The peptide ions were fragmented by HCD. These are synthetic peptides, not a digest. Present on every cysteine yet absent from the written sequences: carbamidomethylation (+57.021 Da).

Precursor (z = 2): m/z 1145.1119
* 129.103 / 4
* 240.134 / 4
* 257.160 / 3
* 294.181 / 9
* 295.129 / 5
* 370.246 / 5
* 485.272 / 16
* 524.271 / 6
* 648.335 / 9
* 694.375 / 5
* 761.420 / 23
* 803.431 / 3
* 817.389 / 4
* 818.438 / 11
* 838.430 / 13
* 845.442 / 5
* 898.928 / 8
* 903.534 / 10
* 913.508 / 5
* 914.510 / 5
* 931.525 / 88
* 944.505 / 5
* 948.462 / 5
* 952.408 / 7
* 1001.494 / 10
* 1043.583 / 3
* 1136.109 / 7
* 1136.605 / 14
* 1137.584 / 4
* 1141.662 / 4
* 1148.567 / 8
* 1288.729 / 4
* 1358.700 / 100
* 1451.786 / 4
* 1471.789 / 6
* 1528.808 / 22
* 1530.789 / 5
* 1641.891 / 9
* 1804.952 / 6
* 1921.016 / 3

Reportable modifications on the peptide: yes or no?
No modifications to list.

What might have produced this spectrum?
KQLDYLGIPLFYGSGLTEFK
Conf.: 99%
Next best: none found

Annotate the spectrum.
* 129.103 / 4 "y(1)-H2O"
* 240.134 / 4 "b(2)-NH3"
* 257.160 / 3 "b(2)"
* 294.181 / 9 "y(2)"
* 295.129 / 5 "?"
* 370.246 / 5 "b(3)"
* 485.272 / 16 "b(4)"
* 524.271 / 6 "y(4)"
* 648.335 / 9 "b(5)"
* 694.375 / 5 "y(6)"
* 761.420 / 23 "b(6)"
* 803.431 / 3 "?"
* 817.389 / 4 "?"
* 818.438 / 11 "b(7)"
* 838.430 / 13 "y(8)"
* 845.442 / 5 "?"
* 898.928 / 8 "?"
* 903.534 / 10 "a(8)"
* 913.508 / 5 "b(8)-H2O"
* 914.510 / 5 "b(8)-H2O isotope"
* 931.525 / 88 "b(8)"
* 944.505 / 5 "?"
* 948.462 / 5 "?"
* 952.408 / 7 "?"
* 1001.494 / 10 "y(9)"
* 1043.583 / 3 "?"
* 1136.109 / 7 "prec-H2O++"
* 1136.605 / 14 "prec-NH3++"
* 1137.584 / 4 "?"
* 1141.662 / 4 "b(10)"
* 1148.567 / 8 "y(10)"
* 1288.729 / 4 "b(11)"
* 1358.700 / 100 "y(12)"
* 1451.786 / 4 "b(12)"
* 1471.789 / 6 "y(13)"
* 1528.808 / 22 "y(14)"
* 1530.789 / 5 "?"
* 1641.891 / 9 "y(15)"
* 1804.952 / 6 "y(16)"
* 1921.016 / 3 "?"

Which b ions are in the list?
b2, b3, b4, b5, b6, b7, b8, b10, b11 and b12.

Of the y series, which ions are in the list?
y2, y4, y6, y8, y9, y10, y12, y13, y14, y15 and y16.

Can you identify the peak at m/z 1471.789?
The ion observed at m/z 1471.789 is y(13). It represents the last 13 residues (IPLFYGSGLTEFK), charge 1+.

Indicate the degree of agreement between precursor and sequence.
The theoretical value, m/z 1145.1119, yields a relative error of 0.0 ppm.